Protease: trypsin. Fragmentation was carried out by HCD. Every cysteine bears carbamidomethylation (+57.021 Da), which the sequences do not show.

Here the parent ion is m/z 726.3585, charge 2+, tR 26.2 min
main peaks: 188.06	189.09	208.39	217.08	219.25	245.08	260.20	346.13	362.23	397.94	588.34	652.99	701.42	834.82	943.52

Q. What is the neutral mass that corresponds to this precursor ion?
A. 1450.702 Da, found by subtracting 1.00728 from the m/z and multiplying the difference by 2.

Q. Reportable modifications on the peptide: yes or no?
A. No.

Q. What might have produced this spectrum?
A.
#1 TDEYNQINDVIK (prob. 0.99)

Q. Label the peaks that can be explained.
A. a2 at 189.09; b2 at 217.08; internal DE at 245.08; y2 at 260.20; b3 at 346.13; y5 at 588.34; y6 at 701.42; y8 at 943.52

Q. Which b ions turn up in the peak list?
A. b2 and b3.

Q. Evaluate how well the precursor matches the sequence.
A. Calculated m/z: 726.3543; error: +5.8 ppm.